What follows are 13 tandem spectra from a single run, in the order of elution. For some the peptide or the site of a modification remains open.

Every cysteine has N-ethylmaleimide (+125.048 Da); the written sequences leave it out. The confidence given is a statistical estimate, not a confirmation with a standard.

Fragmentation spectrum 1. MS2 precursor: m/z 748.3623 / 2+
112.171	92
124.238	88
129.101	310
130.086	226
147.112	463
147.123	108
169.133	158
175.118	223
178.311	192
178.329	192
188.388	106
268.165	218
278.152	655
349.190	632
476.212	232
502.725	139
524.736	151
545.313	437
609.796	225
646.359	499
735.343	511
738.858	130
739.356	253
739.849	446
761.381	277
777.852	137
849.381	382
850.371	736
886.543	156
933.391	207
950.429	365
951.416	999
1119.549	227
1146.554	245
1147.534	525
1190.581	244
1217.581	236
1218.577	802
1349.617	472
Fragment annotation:
147.11,y1+
278.15,y2+
349.19,y3+
545.31,y5+
646.36,y6+
761.38,y7+
735.34,b6+
850.37,b7+
951.42,b8+
476.21,b8++
524.74,b9++
1147.53,b10+
1218.58,b11+
609.80,b11++
1349.62,b12+
129.10,y1-H2O+
130.09,y1-NH3+
1119.55,a10+
1190.58,a11+
739.36,prec-H2O++
739.85,prec-NH3++
268.17,internal PVA
ID: RVYSNN[Deamidated]DTPVAMK (highly likely, 95%)
Share of listed intensity explained: 75%; Cleavages seen: 7 of 12; Order not shown by the fragments: R1-N6

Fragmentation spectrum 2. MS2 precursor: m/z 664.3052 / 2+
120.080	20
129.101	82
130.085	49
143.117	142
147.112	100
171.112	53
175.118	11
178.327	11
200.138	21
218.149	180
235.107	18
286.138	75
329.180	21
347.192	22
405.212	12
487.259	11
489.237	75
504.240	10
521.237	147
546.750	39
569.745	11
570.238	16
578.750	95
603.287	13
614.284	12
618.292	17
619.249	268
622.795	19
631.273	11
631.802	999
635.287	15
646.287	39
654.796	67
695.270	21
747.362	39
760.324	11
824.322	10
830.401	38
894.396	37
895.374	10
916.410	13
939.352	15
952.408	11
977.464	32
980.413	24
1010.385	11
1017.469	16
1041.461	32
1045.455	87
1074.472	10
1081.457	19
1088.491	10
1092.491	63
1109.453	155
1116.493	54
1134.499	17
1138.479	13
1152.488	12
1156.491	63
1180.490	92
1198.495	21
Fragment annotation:
147.11,y1+
218.15,y2+
347.19,y3+
747.36,y6+
894.40,y7+
1041.46,y8+
521.24,y8++
1156.49,y9+
578.75,y9++
635.29,y10++
171.11,b2+
286.14,b3+
695.27,b6+
980.41,b8+
1109.45,b9+
1180.49,b10+
129.10,y1-H2O+
130.09,y1-NH3+
200.14,y2-H2O+
329.18,y3-H2O+
830.40,y7-CH4SO+
977.46,y8-CH4SO+
489.24,y8-CH4SO++
1092.49,y9-CH4SO+
1138.48,y9-H2O+
546.75,y9-CH4SO++
569.75,y9-H2O++
570.24,y9-NH3++
603.29,y10-CH4SO++
631.27,b6-CH4SO+
916.41,b8-CH4SO+
1045.46,b9-CH4SO+
1116.49,b10-CH4SO+
143.12,a2+
1081.46,a9+
1152.49,a10+
631.80,prec-CH4SO++
654.80,prec-H2O++
120.08,immonium F
ID: GLDFM[Oxidation]DREEAK at M+1 (almost certain, 99%)
Share of listed intensity explained: 84%; Cleavages seen: 9 of 10; Order not shown by the fragments: R7-E8

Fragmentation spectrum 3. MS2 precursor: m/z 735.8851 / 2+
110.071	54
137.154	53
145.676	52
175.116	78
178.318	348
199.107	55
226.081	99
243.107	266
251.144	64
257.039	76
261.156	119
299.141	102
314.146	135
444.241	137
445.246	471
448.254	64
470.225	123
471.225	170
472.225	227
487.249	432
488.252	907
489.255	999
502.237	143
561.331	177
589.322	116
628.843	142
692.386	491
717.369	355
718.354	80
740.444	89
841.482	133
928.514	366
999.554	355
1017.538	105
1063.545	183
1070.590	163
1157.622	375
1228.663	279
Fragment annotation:
175.12,y1+
740.44,y7+
841.48,y8+
928.51,y9+
999.55,y10+
1070.59,y11+
1157.62,y12+
1228.66,y13+
243.11,b2+
314.15,b3+
226.08,b2-NH3+
ID: NQASAASTANPAVLR (almost certain, 99%)
Share of listed intensity explained: 27%; Cleavages seen: 8 of 14; Order not shown by the fragments: N1-Q2, A9-L14

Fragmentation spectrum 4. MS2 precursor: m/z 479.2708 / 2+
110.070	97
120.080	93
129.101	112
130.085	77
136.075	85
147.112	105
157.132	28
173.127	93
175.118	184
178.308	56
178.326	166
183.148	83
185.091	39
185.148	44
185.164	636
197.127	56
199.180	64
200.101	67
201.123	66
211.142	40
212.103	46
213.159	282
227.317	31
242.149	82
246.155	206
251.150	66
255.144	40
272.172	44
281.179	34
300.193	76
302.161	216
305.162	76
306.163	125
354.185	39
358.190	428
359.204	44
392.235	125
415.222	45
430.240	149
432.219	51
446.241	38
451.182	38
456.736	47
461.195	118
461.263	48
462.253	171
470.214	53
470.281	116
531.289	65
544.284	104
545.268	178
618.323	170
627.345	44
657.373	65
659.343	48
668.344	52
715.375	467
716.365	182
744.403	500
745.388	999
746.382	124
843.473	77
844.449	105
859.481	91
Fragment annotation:
175.12,y1+
272.17,y2+
359.20,y3+
430.24,y4+
545.27,y5+
745.39,y7+
844.45,y8+
213.16,b2+
300.19,b3+
255.14,y2-NH3+
185.16,a2+
415.22,internal VSLN[Deamidated]
ID: IVSLN[Deamidated]ASPR (almost certain, 98%)
Share of listed intensity explained: 34%; Cleavages seen: 8 of 8; Order not shown by the fragments: none

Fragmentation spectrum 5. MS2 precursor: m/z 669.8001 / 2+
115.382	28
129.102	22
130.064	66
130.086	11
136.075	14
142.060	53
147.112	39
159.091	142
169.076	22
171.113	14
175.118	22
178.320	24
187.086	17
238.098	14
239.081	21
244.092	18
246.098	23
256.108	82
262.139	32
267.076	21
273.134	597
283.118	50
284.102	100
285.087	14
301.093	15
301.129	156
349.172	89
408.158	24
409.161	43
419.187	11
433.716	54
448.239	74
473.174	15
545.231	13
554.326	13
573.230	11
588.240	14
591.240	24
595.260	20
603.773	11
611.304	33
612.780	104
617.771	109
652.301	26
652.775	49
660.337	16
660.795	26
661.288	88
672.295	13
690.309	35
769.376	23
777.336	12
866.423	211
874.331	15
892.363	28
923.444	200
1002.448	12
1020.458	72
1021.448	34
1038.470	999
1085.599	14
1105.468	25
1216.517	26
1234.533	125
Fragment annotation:
147.11,y1+
262.14,y2+
349.17,y3+
448.24,y4+
611.30,y5+
769.38,y7+
866.42,y8+
433.72,y8++
923.44,y9+
1038.47,y10+
612.78,y11++
301.13,b2+
473.17,b4+
129.10,y1-H2O+
130.09,y1-NH3+
1020.46,y10-H2O+
1021.45,y10-NH3+
603.77,y11-H2O++
283.12,b2-H2O+
284.10,b2-NH3+
874.33,b8-NH3+
273.13,a2+
660.80,prec-H2O++
661.29,prec-NH3++
136.08,immonium Y
159.09,immonium W
ID: NWN[Deamidated]GPTGYVSDK (almost certain, 99%)
Share of listed intensity explained: 74%; Cleavages seen: 10 of 11; Order not shown by the fragments: T6-G7

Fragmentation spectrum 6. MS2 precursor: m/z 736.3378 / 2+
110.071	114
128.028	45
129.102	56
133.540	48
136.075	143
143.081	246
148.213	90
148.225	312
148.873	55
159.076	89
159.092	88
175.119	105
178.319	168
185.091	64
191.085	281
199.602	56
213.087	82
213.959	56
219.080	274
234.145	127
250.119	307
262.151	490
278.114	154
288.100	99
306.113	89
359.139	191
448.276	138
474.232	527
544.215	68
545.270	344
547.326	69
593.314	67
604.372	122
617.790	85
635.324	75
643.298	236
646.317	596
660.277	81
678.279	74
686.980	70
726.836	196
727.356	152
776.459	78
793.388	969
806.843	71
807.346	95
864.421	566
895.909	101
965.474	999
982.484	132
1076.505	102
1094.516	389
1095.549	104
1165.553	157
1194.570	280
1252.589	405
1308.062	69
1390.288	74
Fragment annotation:
175.12,y1+
262.15,y2+
474.23,y4+
545.27,y5+
646.32,y6+
793.39,y7+
864.42,y8+
965.47,y9+
1094.52,y10+
1165.55,y11+
1252.59,y12+
219.08,b2+
306.11,b3+
678.28,b7+
1076.51,y10-H2O+
617.79,y12-H2O++
288.10,b3-H2O+
359.14,b4-H2O+
191.09,a2+
159.08,internal SA
213.09,internal PD
ID: SMSAETAFTAPDSR at M+1 (highly likely, 90%)
Share of listed intensity explained: 61%; Cleavages seen: 11 of 13; Order not shown by the fragments: S1-M2, P11-D12

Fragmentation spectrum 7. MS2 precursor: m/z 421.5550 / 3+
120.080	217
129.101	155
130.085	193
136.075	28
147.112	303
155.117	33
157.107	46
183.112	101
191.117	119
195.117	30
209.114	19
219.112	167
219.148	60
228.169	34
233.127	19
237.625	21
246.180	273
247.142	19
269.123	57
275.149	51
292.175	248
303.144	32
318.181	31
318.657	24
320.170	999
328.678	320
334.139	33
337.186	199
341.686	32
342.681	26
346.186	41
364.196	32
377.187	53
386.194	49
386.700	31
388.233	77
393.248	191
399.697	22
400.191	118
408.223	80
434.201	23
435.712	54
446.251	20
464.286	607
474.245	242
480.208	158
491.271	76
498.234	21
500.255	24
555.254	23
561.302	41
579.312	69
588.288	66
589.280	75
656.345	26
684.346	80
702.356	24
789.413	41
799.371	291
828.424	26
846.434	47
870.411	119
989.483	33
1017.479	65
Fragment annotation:
147.11,y1+
246.18,y2+
393.25,y3+
464.29,y4+
579.31,y5+
789.41,y7+
846.43,y8+
320.17,b2+
209.11,b3++
474.25,b4+
237.63,b4++
684.35,b6+
342.68,b6++
799.37,b7+
400.19,b7++
870.41,b8+
435.71,b8++
1017.48,b9+
129.10,y1-H2O+
130.09,y1-NH3+
228.17,y2-H2O+
561.30,y5-H2O+
386.70,y7-NH3++
828.42,y8-H2O+
303.14,b2-NH3+
292.18,a2+
446.25,a4+
656.35,a6+
989.48,a9+
191.12,internal AF-CO
219.11,internal AF
219.15,internal FV-CO
247.14,internal FV
318.18,internal AFV
334.14,internal DAF
480.21,internal PGN[Ammonia-loss]LD
120.08,immonium F
136.08,immonium Y
ID: RYPGN[Ammonia-loss]LDAFVK (about even, 40%)

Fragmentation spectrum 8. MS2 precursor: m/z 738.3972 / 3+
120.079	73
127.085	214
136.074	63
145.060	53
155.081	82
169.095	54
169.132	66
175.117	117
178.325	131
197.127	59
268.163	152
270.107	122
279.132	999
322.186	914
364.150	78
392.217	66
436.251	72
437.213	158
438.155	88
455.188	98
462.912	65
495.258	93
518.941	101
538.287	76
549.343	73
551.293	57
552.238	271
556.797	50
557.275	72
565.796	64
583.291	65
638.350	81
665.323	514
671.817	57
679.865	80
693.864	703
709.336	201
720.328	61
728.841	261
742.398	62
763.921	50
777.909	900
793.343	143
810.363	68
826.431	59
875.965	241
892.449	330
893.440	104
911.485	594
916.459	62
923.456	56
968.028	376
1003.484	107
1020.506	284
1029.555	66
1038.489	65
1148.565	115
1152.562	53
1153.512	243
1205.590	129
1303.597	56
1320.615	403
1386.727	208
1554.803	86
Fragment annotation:
279.13,y2+
392.22,y3+
583.29,b5+
916.46,b8+
1029.56,b9+
565.80,b10++
1386.73,b13+
693.86,b13++
742.40,b14++
1554.80,b15+
777.91,b15++
826.43,b16++
875.97,b17++
911.49,b18++
968.03,b19++
556.80,b10-H2O++
169.10,internal PA
169.13,internal PV-CO
197.13,internal PV
268.16,internal APV
436.25,internal PAPVA
136.07,immonium Y
ID: RPNSQPHVITAGQPAPVALPY (almost certain, 99%)
Share of listed intensity explained: 44%; Cleavages seen: 11 of 20; Order not shown by the fragments: R1-Q5, P6-V8, A11-Q13, P20-Y21

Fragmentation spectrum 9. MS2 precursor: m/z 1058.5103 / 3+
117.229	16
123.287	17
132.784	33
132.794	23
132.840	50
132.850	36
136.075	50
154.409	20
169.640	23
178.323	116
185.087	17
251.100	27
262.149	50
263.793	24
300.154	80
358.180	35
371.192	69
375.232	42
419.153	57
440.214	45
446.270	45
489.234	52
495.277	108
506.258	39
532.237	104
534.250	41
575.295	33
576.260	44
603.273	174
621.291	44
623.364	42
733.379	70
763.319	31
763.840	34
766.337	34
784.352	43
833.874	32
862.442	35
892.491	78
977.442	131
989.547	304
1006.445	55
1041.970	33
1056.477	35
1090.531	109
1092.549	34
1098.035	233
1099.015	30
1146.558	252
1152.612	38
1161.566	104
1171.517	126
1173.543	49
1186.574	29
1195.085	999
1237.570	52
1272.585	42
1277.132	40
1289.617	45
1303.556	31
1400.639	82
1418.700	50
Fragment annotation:
623.36,y5+
892.49,y8+
989.55,y9+
495.28,y9++
1152.61,y10+
1098.04,y22++
1146.56,y23++
1195.09,y24++
300.15,b3+
371.19,b4+
534.25,b5+
621.29,b6+
784.35,b7+
862.44,y17-H2O++
1186.57,y24-NH3++
603.27,b6-H2O+
766.34,b7-H2O+
506.26,a5+
251.10,internal YS
136.08,immonium Y
ID: ADLAYSYPPPPSGDSSSGSLAYPPATPHLTR at M+1 (highly likely, 90%)
Share of listed intensity explained: 56%; Cleavages seen: 11 of 30; Order not shown by the fragments: A1-L3, P10-A21, P24-T26, P27-R31

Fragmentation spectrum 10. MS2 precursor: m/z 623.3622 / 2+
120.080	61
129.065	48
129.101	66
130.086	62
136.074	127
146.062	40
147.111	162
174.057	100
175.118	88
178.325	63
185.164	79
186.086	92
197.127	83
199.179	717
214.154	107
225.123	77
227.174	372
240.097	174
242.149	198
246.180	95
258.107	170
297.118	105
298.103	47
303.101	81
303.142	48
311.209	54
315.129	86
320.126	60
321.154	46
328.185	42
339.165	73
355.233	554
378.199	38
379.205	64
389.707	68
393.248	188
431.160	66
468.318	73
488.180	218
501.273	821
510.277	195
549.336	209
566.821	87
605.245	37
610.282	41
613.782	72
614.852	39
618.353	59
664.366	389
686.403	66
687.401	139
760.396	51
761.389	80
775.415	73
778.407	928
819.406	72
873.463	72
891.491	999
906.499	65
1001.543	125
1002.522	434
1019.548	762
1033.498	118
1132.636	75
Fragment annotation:
147.11,y1+
246.18,y2+
393.25,y3+
549.34,y5+
664.37,y6+
778.41,y7+
389.71,y7++
891.49,y8+
1019.55,y9+
510.28,y9++
1132.64,y10+
566.82,y10++
227.17,b2+
355.23,b3+
468.32,b4+
129.10,y1-H2O+
130.09,y1-NH3+
761.39,y7-NH3+
1002.52,y9-NH3+
199.18,a2+
614.85,prec-NH3++
214.15,internal LQ-CO
242.15,internal LQ
120.08,immonium F
ID: LLQINN[Deamidated]GVFVK (almost certain, 99%)
Share of listed intensity explained: 63%; Cleavages seen: 9 of 10; Order not shown by the fragments: G7-V8

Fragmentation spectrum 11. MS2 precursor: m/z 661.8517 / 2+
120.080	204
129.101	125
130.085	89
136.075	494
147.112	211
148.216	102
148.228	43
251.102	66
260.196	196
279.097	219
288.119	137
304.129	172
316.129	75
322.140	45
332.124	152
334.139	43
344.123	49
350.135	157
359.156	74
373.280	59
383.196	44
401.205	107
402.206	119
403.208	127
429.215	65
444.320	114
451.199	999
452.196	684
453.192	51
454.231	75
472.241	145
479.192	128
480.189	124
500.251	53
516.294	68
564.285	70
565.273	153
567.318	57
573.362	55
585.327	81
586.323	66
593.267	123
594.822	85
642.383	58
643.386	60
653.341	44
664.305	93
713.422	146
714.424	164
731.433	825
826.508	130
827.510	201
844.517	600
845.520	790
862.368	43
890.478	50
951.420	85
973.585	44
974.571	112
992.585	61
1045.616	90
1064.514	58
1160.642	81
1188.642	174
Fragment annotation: nothing assigned
ID: unidentified

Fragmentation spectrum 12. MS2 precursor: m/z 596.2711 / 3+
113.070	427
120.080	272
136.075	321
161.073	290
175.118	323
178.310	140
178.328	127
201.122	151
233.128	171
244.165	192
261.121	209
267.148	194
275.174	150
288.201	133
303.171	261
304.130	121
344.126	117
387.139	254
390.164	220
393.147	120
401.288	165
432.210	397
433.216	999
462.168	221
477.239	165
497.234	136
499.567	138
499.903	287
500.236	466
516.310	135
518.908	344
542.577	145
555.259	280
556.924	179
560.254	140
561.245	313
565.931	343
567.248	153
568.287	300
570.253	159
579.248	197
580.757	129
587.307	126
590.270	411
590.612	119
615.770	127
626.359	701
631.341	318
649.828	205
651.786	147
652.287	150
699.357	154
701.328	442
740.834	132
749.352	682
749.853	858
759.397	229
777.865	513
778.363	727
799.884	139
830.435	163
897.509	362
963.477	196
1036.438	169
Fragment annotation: nothing assigned
ID: no reliable match

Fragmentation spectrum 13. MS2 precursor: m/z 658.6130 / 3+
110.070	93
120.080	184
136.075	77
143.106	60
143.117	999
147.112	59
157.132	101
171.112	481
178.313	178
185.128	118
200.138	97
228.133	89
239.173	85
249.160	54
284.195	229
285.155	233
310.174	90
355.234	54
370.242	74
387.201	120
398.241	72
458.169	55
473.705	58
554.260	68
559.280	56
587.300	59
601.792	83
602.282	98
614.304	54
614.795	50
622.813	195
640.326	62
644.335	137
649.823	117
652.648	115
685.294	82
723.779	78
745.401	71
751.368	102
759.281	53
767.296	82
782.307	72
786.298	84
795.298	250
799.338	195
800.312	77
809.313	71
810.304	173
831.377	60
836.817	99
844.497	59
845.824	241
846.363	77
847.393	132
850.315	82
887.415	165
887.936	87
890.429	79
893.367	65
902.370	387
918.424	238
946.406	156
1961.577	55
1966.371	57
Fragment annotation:
147.11,y1+
310.17,y2+
685.29,y5+
799.34,y6+
946.41,y7+
473.71,y7++
810.30,y13++
845.82,y14++
902.37,y15++
171.11,b2+
284.20,b3+
355.23,b4+
782.31,y6-NH3+
836.82,y14-H2O++
893.37,y15-H2O++
143.12,a2+
157.13,internal IA-CO
185.13,internal IA
120.08,immonium F
136.08,immonium Y
ID: AVIASSFADIFNNNM[Oxidation]YK with an iron(III) ion in place of three protons (+52.911 Da) (unlocalised) (highly likely, 90%)

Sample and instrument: Organisms in this study: Yarrowia lipolytica and Rhodotorula toruloides. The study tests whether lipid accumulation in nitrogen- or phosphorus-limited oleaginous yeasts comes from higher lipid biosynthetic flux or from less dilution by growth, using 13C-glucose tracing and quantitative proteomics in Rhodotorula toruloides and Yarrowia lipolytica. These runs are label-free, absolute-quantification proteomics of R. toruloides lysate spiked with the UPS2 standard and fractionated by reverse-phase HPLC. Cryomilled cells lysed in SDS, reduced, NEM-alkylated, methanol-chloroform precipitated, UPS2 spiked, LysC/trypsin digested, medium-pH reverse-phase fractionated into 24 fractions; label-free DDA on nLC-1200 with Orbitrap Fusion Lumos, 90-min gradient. Experimental condition: strain: IFO0880; material: cells; method: label-free data-dependent acquisition, Orbitrap Fusion Lumos. Proteolysis: trypsin. Fragmentation was done with HCD.